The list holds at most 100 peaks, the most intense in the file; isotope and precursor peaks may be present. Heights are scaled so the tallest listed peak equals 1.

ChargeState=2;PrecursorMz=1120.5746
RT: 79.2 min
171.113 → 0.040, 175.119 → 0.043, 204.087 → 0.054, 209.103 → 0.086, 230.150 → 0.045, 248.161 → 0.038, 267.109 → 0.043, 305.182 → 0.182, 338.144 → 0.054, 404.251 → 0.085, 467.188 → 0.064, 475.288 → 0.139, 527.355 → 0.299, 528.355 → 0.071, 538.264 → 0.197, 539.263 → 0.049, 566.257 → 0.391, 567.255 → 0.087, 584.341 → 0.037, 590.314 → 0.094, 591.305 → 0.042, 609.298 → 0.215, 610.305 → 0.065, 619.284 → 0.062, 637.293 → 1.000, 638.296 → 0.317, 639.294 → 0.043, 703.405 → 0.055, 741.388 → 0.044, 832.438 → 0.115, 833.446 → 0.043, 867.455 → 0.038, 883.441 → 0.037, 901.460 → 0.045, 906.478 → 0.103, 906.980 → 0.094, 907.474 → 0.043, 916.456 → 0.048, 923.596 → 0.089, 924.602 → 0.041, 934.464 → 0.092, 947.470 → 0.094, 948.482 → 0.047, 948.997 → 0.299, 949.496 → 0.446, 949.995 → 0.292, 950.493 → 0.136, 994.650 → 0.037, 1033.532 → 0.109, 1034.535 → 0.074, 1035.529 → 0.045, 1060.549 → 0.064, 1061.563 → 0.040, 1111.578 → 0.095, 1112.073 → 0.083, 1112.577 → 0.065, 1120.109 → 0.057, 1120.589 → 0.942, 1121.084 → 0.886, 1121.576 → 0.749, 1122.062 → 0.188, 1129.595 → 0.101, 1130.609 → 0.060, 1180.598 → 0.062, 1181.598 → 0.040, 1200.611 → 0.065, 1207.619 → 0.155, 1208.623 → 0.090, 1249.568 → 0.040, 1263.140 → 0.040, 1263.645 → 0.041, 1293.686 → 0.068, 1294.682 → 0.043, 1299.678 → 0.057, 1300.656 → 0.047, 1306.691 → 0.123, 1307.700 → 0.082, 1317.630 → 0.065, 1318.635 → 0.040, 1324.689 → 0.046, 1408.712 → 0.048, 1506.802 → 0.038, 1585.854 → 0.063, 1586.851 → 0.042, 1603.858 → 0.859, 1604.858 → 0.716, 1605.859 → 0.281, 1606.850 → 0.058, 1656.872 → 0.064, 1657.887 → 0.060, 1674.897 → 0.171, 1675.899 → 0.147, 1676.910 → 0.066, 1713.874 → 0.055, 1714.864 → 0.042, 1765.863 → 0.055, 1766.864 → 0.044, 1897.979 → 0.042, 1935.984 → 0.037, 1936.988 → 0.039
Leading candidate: VAEEHAPSIVFIDEIDAVGTK
Confidence in the match: 99%
Runners-up: none
Modifications: none | Chemical formula: C100H158N24O34 | Bonds covered: 16 of 20 | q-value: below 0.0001 | From protein: AAA+ ATPase domain-containing protein (A0A7M7LJG5) | Position in protein: 273-293 | Taxon: Nasonia vitripennis | Observed mass: 2239.135 Da | Order not shown by the fragments: V1-A2, S8-I9, T20-K21
Peaks accounted for:
m/z 171.113: b2
m/z 209.103: internal HA
m/z 230.150: y2-H2O
m/z 248.161: y2
m/z 267.109: internal EH
m/z 305.182: y3
m/z 338.144: internal EHA
m/z 404.251: y4
m/z 467.188: internal AEEH
m/z 475.288: y5
m/z 538.264: a5
m/z 539.263: a5 isotope
m/z 566.257: b5
m/z 567.255: b5 isotope
m/z 590.314: y6
m/z 609.298: a6
m/z 610.305: a6 isotope
m/z 619.284: b6-H2O
m/z 637.293: b6
m/z 638.296: b6 isotope
m/z 639.294: b6 2nd isotope
m/z 703.405: y7
m/z 832.438: y8
m/z 833.446: y8 isotope
m/z 883.441: b16++
m/z 906.478: y17++
m/z 906.980: y17++ isotope
m/z 907.474: y17++ 2nd isotope
m/z 916.456: b9-H2O
m/z 934.464: b9
m/z 947.470: y9
m/z 1033.532: b10
m/z 1034.535: b10 isotope
m/z 1035.529: b10 2nd isotope
m/z 1060.549: y10
m/z 1111.578: prec-H2O++
m/z 1112.073: prec-H2O++ isotope
m/z 1112.577: prec-H2O++ 2nd isotope
m/z 1180.598: b11
m/z 1181.598: b11 isotope
m/z 1207.619: y11
m/z 1208.623: y11 isotope
m/z 1293.686: b12
m/z 1294.682: b12 isotope
m/z 1306.691: y12
m/z 1307.700: y12 isotope
m/z 1408.712: b13
m/z 1506.802: y14
m/z 1585.854: y15-H2O
m/z 1586.851: y15-H2O isotope
m/z 1603.858: y15
m/z 1604.858: y15 isotope
m/z 1605.859: y15 2nd isotope
m/z 1606.850: y15 3rd isotope
m/z 1656.872: y16-H2O
m/z 1657.887: y16-H2O isotope
m/z 1674.897: y16
m/z 1675.899: y16 isotope
m/z 1676.910: y16 2nd isotope
m/z 1765.863: b16
m/z 1766.864: b16 isotope
m/z 1935.984: b18
m/z 1936.988: b18 isotope

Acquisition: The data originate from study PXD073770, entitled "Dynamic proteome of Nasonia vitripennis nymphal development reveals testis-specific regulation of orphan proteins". This one is from Nasonia vitripennis. Protease: trypsin. The spectra were recorded on Q Exactive HF.